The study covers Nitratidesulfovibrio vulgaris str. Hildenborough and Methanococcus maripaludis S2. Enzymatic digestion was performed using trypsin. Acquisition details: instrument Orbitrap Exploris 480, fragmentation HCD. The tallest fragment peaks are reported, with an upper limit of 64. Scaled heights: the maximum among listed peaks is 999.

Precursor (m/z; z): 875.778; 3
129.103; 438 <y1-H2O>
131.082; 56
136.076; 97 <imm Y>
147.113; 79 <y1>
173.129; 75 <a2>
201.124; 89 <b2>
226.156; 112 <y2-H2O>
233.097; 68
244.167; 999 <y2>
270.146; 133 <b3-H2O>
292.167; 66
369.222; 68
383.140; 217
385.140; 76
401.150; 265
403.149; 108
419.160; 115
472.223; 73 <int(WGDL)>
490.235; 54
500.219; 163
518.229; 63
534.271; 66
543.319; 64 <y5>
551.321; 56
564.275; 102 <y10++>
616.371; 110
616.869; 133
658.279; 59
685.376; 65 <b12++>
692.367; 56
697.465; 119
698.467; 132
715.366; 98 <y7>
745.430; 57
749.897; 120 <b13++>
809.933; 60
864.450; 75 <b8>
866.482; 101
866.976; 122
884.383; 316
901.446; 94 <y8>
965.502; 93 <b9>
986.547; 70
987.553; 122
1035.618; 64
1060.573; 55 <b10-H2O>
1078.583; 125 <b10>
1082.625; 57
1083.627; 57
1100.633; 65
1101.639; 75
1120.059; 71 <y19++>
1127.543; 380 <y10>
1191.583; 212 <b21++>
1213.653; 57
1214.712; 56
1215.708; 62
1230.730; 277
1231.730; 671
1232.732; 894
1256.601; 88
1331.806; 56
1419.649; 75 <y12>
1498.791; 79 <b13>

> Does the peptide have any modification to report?
No modifications to list.

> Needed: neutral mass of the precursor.
Result 2624.312 Da; calc: (m/z − 1.00728) × 3.

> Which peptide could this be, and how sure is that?
ISSVYKADTIKYEPEWGDLADPK, probability 0.99
Likely also present: EMGTVPVAEHPLNKLI (2+, m/z 874.48): b4 at 419.160 | b5 at 518.229 | y6 at 697.465 | y11 at 1230.730